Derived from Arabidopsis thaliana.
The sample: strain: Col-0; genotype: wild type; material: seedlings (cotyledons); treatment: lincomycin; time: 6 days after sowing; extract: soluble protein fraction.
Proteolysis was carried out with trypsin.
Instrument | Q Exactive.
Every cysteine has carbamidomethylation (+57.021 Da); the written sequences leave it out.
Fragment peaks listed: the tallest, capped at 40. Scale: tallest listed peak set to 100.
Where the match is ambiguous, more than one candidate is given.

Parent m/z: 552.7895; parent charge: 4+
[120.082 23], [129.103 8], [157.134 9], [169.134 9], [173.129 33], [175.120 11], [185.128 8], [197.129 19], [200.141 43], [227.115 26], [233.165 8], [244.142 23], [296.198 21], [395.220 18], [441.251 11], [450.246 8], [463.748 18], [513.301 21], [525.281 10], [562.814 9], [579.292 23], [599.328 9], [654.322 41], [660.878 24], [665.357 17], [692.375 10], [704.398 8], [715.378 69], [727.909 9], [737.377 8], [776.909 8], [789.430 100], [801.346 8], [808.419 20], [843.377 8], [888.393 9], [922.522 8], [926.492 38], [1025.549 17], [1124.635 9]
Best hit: SRPPSEM[Oxidation]SPVVVHPLEFAGR
ID confidence: firm, 99%
Alternatives: none
Modifications: oxidation on M7
Chemical formula: C97H154N28O29S
Monoisotopic mass: 2207.1157 Da
Mass error: +6.0 ppm
Intensity explained: 61%
Cleavages seen: 13 of 19
Measured neutral mass: 2207.129 Da
Peaks accounted for: 120.082 immonium F | 169.134 internal PV-CO | 175.120 y1 | 197.129 internal PV | 227.115 b2-NH3 | 244.142 b2 | 296.198 internal PVV | 395.220 y7^2 | 450.246 y4 | 463.748 y8^2 | 525.281 b5 | 562.814 y10^2 | 579.292 y5 | 654.322 b6 | 660.878 y12^2 | 692.375 y6 | 704.398 y13^2 | 789.430 y7 | 888.393 b8 | 926.492 y8 | 1025.549 y9 | 1124.635 y10